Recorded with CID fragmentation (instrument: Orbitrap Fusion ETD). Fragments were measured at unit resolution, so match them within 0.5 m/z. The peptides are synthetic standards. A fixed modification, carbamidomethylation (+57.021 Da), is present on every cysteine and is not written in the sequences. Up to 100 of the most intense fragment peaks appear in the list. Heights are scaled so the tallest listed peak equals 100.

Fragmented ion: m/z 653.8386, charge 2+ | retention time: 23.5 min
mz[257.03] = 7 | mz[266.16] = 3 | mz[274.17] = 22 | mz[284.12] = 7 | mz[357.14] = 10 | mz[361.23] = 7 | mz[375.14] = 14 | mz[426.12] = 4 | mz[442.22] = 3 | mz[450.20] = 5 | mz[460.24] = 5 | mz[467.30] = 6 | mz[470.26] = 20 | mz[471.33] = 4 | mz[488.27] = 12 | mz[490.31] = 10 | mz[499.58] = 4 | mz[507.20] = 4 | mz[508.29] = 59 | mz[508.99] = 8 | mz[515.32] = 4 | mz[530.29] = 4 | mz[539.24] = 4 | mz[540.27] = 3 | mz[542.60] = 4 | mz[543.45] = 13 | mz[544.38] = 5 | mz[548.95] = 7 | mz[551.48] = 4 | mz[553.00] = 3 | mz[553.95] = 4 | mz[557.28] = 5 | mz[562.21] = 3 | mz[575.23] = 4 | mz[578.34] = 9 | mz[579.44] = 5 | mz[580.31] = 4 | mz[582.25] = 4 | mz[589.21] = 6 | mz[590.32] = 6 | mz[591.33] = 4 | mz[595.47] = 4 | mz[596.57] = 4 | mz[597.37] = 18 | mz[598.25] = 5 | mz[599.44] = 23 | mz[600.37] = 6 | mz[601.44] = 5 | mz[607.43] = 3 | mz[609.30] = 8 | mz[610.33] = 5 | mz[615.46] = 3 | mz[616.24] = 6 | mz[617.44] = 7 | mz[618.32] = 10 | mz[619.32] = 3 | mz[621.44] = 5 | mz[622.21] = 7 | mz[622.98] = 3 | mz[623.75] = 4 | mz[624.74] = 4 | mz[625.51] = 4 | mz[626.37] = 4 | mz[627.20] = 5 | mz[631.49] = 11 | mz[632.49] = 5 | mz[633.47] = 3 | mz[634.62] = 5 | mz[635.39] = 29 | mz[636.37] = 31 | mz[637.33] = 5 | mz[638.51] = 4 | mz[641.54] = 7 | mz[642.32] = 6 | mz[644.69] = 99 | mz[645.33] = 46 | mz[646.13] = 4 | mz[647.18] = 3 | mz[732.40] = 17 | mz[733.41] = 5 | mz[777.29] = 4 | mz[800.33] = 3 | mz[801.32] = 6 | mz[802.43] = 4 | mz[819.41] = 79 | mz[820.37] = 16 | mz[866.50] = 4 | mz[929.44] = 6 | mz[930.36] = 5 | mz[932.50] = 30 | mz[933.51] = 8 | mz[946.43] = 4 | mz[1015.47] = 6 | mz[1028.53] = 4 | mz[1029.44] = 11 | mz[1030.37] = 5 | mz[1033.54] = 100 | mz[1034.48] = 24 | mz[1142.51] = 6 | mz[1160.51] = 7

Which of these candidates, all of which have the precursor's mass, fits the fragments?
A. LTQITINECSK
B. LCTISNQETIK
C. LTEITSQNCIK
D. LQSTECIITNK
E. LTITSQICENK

B

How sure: 0.99
Assignments: 361.23 (y3), 490.31 (y4), 618.32 (y5), 732.40 (y6), 819.41 (y7), 932.50 (y8), 1033.54 (y9), 597.37 (y10^2), 274.17 (b2), 375.14 (b3), 488.27 (b4), 575.23 (b5), 946.43 (b8), 1160.51 (b10), 508.29 (y9-H2O^2), 357.14 (b3-H2O), 470.26 (b4-H2O), 557.28 (b5-H2O), 800.33 (b7-NH3), 929.44 (b8-NH3), 1029.44 (b9-H2O), 1142.51 (b10-H2O), 460.24 (a4), 644.69 (prec-H2O^2), 471.33 (b4-H2O M+1), 619.32 (y5 M+1), 733.41 (y6 M+1), 820.37 (y7 M+1), 933.51 (y8 M+1), 1034.48 (y9 M+1)